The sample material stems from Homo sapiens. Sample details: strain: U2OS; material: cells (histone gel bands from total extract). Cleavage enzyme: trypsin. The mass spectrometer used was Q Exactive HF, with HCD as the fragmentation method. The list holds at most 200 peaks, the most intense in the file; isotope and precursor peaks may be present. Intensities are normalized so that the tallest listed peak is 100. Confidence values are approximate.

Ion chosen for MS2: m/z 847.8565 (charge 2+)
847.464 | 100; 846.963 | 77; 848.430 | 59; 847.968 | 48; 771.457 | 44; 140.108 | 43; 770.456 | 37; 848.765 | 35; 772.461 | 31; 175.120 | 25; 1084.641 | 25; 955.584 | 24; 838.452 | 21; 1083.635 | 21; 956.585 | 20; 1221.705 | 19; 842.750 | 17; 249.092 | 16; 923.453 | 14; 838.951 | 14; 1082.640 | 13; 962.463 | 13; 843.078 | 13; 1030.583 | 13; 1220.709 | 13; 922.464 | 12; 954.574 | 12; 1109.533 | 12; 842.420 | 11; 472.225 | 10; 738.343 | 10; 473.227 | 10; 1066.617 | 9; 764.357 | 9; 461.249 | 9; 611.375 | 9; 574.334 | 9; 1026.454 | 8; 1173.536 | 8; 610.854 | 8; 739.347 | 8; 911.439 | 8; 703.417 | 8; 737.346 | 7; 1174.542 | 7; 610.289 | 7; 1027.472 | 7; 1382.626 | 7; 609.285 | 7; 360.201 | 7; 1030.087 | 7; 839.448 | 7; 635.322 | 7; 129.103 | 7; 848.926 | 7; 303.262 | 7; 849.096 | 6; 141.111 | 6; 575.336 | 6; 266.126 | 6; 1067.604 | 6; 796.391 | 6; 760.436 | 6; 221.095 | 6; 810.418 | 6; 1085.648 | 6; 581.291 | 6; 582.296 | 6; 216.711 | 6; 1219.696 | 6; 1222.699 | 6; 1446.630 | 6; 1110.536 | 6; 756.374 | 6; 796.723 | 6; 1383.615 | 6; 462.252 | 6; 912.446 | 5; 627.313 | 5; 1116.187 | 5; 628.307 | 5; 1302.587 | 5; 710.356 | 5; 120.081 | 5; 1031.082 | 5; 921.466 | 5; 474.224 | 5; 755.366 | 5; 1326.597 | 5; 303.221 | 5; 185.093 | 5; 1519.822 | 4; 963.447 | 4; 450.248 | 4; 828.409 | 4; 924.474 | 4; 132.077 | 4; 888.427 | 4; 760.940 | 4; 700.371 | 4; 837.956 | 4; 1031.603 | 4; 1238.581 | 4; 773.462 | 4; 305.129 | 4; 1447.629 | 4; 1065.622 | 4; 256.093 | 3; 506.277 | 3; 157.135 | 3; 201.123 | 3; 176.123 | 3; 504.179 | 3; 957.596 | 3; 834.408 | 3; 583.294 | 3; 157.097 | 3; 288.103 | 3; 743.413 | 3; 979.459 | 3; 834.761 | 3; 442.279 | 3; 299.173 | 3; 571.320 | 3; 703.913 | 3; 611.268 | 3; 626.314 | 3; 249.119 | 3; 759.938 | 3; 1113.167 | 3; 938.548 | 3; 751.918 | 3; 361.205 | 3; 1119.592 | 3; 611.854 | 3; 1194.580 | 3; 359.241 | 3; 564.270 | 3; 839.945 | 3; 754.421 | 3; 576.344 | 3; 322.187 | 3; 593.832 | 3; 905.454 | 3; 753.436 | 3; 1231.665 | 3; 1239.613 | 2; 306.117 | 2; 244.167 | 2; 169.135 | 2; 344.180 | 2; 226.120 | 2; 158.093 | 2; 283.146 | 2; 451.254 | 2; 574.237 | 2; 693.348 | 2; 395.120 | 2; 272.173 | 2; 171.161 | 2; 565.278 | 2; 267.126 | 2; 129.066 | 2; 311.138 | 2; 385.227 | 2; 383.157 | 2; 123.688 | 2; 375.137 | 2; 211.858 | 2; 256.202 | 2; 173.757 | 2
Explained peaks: 120.08 = immonium F; 158.09 = y1-NH3+; 175.12 = y1+; 176.12 = y1+ isotope; 185.09 = b2-CH4SO+; 221.10 = a2+; 249.09 = b2+; 288.10 = b3-H2O+; 306.12 = b3+; 375.14 = b4-H2O+; 504.18 = b5-H2O+; 506.28 = y3+; 635.32 = y4+; 764.36 = y5+; 911.44 = y6+; 912.45 = y6+ isotope; 1026.45 = y7+; 1173.54 = y8+; 1174.54 = y8+ isotope; 1302.59 = y9+; 1446.63 = y11+; 1447.63 = y11+ isotope
Putative IDs:
1. M(+15.99)TGSEFDFEEMK(+72.02)R, 40%
Measured neutral mass: 1693.698 Da